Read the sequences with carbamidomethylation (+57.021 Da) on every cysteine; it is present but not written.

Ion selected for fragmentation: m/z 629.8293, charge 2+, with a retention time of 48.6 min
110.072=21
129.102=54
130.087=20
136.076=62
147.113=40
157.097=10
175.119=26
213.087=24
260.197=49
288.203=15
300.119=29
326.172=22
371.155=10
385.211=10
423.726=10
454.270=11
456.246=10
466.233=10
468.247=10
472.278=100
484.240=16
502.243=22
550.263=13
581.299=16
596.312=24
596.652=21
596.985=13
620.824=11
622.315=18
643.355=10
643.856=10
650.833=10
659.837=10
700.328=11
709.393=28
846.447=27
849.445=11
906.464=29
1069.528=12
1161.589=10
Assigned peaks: 147.113 [y1]; 468.247 [y4]; 709.393 [y6]; 846.447 [y7]; 423.726 [y7(2+)]; 1161.589 [y10]; 581.299 [y10(2+)]; 300.119 [b3]; 550.263 [b5]; 129.102 [y1-H2O]; 130.087 [y1-NH3]; 466.233 [b9-H2O(2+)]; 157.097 [a2]; 620.824 [parent-H2O(2+)]; 110.072 [imm H]; 136.076 [imm Y]
Assignment: PSDLHLQTGYK - 0.99
Precursor mass error: +6.9 ppm
Share of listed intensity explained: 43%
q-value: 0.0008
From protein: DNA-directed RNA polymerase II subunit RPB1 (POLR2A, P24928)
Position in protein: 435-445

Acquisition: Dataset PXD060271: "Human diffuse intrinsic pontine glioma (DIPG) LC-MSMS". The sample was obtained from Homo sapiens. Sample conditions: material: cells; extract: anti-Flag immunoprecipitation. Peptides were generated by digestion with trypsin. How were the spectra acquired? On Q Exactive HF, using HCD.